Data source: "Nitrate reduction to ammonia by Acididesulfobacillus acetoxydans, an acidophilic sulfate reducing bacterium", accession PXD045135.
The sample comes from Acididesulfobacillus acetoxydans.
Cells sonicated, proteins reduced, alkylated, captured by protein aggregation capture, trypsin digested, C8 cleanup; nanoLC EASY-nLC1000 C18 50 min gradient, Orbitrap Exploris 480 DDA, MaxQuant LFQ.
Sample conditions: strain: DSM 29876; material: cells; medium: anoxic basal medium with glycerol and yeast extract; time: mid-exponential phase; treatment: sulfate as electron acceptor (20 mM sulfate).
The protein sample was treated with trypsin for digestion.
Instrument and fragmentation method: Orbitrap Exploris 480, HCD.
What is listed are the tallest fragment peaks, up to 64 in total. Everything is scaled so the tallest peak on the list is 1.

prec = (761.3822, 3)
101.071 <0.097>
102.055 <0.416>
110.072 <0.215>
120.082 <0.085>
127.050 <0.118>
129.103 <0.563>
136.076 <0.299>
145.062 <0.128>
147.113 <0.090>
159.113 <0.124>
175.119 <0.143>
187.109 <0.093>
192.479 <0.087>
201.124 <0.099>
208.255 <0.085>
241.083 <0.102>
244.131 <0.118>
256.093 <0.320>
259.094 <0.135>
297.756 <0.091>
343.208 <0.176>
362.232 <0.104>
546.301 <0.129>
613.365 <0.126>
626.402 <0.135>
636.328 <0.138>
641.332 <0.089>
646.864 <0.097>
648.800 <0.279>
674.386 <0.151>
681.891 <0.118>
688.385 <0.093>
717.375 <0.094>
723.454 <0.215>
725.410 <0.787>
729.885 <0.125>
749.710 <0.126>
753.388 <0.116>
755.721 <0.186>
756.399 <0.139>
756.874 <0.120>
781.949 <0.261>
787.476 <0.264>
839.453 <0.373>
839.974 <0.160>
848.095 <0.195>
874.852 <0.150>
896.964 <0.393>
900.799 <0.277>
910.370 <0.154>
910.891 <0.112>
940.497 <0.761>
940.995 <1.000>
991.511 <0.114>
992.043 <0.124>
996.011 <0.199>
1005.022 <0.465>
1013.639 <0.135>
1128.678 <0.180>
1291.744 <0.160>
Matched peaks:
  175.12 y_1
  546.30 y_4
  674.39 y_5
  787.48 y_6
  1013.64 y_8
  1128.68 y_9
  1291.74 y_10
  681.89 y_11++
  725.41 y_12++
  781.95 y_13++
  839.45 y_14++
  896.96 y_15++
  940.50 y_16++
  1005.02 y_17++
  145.06 b_2
  996.01 y_17-H2O++
  127.05 b_2-H2O
  256.09 b_3-H2O
  201.12 IS internal
  241.08 EE-H2O internal
  259.09 EE internal
  102.06 immonium E
  136.08 immonium Y
  941.00 y_16++ M+1
Best hit: GSEESDDISAYDLILKNKER
Est. probability: 99%
Close rivals: none close
Precursor mass error: +7.6 ppm; Species: Acididesulfobacillus acetoxydans; Order not shown by the fragments: G1-S2, N17-E19